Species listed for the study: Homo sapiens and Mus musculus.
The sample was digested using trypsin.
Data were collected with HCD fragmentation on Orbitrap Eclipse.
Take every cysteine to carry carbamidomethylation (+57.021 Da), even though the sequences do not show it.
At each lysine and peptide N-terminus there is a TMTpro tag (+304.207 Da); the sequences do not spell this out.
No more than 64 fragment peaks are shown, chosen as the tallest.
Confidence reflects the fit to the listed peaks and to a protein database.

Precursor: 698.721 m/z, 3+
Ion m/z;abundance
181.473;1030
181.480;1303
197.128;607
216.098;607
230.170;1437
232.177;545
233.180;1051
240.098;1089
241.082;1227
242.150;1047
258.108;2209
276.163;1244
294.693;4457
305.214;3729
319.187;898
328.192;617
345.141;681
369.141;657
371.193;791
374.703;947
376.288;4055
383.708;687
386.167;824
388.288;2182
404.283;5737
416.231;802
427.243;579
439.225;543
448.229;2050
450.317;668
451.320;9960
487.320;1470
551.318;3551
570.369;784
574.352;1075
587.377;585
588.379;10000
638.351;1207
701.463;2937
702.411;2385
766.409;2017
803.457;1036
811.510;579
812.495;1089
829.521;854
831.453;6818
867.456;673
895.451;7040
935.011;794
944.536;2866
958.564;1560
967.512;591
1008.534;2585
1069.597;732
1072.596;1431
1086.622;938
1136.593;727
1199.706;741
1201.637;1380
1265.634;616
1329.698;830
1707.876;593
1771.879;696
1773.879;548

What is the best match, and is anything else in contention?
VM[Oxidation]SQEIQEQLHK
Chance of being right: 0.99
Alternative assignments: none close

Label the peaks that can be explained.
{"int. SQ": 216.10, "int. QE-H2O": 240.10, "int. IQ": 242.15, "int. QE": 258.11, "y2^2": 294.69, "tag ion": 305.21, "int. SQE": 345.14, "int. QEI": 371.19, "a1": 376.29, "int. QEQ": 386.17, "b1": 404.28, "y1": 451.32, "b2-CH4SO": 487.32, "b2": 551.32, "y2-H2O": 570.37, "b3-CH4SO": 574.35, "y2": 588.38, "b3": 638.35, "y3": 701.46, "b4-CH4SO": 702.41, "b4": 766.41, "y4-H2O": 811.51, "y4-NH3": 812.50, "y4": 829.52, "b5-CH4SO": 831.45, "a5": 867.46, "b5": 895.45, "b6-CH4SO": 944.54, "y5": 958.56, "b6": 1008.53, "y6-NH3": 1069.60, "b7-CH4SO": 1072.60, "y6": 1086.62, "b7": 1136.59, "y7": 1199.71, "b8-CH4SO": 1201.64, "b8": 1265.63, "b9-CH4SO": 1329.70}

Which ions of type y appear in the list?
y1, y2, y3, y4, y5, y6 and y7.

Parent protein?
Cytoplasmic dynein 1 heavy chain 1 (DYNC1H1, Q14204, Homo sapiens), residues 3255 to 3266 (not unique: other genes encoding it, 1).

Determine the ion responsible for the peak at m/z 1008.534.
What appears at m/z 1008.534 is b6, namely the first 6 residues (VMSQEI), charge 1+.

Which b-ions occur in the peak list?
b1, b2, b3, b4, b5, b6, b7 and b8.